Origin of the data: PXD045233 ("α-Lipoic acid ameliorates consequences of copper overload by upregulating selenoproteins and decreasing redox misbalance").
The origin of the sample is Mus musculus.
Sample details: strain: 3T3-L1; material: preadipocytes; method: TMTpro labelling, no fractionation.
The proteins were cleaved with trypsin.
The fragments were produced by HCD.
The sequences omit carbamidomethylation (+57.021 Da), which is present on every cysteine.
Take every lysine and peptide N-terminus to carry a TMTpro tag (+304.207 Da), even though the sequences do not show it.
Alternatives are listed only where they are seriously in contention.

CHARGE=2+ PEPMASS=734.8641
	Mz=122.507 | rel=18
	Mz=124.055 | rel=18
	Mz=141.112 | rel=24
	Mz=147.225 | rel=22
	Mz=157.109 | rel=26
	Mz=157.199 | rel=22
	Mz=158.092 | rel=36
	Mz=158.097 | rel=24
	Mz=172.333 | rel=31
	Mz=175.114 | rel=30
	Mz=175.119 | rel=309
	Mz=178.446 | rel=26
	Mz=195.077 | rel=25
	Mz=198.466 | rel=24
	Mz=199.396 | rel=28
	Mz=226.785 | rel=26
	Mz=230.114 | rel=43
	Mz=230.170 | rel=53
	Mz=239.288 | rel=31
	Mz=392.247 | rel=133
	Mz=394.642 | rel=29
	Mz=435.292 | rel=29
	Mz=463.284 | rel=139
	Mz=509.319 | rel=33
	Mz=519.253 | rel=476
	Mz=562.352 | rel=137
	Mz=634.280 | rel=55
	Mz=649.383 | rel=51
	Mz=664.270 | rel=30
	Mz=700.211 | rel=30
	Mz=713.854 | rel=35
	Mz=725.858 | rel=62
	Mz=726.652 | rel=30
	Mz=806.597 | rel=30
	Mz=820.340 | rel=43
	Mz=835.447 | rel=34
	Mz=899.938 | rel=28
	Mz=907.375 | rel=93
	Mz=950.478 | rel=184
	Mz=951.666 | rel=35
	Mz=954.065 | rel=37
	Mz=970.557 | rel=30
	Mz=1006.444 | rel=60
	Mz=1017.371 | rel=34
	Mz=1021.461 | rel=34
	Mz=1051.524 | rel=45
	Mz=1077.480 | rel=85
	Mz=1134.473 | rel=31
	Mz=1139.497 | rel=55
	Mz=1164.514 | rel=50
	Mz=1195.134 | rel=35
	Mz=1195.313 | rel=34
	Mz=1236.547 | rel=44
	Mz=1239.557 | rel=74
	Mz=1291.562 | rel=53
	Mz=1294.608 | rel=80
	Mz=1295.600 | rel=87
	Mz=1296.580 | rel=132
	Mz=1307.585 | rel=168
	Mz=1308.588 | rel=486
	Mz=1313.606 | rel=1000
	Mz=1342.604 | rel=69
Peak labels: 175.119: y1 +R | 519.253: y4 +TQD | 634.280: y5 +D | 820.340: y7 +GE | 907.375: y8 +S | 1006.444: y9 +V | 1077.480: y10 +A | 392.247: b1 +S | 463.284: b2 +A | 562.352: b3 +V | 649.383: b4 +S | 835.447: b6 +GE | 950.478: b7 +D | 1051.524: b8 +T | 1294.608: b10 +QD | 157.109: y1-H2O | 158.092: y1-NH3 | 435.292: a2 | 725.858: precursor-H2O^2 | 1295.600: b10 isotope
Peptide: SAVSGEDTQDR
Est. probability: 99%
Modifications: only the fixed ones
Molecular formula: C52[13C]7H98N16[15N]2O25
Theoretical neutral mass: 1467.7126 Da
Precursor error: +0.7 ppm
Cleavages seen: 8 of 10
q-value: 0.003
Taxon: Mus musculus
Precursor neutral mass: 1467.714 Da
Cleavage: one end was not made by the enzyme
Stretches of unproven order: G5-E6, Q9-D10